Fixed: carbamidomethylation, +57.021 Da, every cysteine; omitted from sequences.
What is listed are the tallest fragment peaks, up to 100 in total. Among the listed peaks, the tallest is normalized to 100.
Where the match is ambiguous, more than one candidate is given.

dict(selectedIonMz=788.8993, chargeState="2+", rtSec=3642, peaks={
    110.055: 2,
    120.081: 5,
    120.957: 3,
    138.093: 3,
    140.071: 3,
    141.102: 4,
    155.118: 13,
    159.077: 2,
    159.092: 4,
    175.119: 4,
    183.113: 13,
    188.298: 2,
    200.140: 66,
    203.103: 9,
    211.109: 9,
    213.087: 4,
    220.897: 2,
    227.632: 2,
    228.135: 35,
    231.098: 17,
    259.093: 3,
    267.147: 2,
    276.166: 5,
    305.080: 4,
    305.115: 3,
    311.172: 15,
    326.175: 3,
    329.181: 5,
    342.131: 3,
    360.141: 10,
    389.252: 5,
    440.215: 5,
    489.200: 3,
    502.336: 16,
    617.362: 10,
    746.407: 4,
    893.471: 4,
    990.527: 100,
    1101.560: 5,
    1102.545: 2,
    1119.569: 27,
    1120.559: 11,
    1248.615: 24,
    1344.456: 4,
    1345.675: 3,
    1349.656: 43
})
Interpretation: NLTEEPFEDLITR, confident
PTMs: none
Error: +3.8 ppm
Backbone bonds with an ion: 11 of 12
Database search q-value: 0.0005
Protein: eIF-2-alpha kinase activator GCN1 (SMACR_07644, A0A8S8ZWV6)
Location: 966-978
Organism: Sordaria macrospora
Measured neutral mass: 1575.784 Da
Residues the ladder does not order: N1-L2
Assignments:
990.527: y_8
200.140: a_2
1349.656: y_11
228.135: b_2
1119.569: y_9
1248.615: y_10
231.098: internal TE
502.336: y_4
311.172: b_3-18
617.362: y_5
360.141: internal TEE
203.103: internal TE-28
211.109: b_2-17
440.215: b_4-18
120.081: imm(F)
276.166: y_2
1101.560: y_9-18
389.252: y_3
329.181: b_3
893.471: y_7
175.119: y_1
213.087: internal TE-18
746.407: y_6
489.200: internal PFED
259.093: internal EE
342.131: internal TEE-18
1102.545: y_9-17

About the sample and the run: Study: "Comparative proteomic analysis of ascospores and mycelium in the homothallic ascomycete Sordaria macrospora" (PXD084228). Species: Sordaria macrospora. Sample conditions: genotype: wild type; medium: SWG medium. The peptides come from proteins digested with trypsin. Data were collected with HCD fragmentation on Q Exactive HF.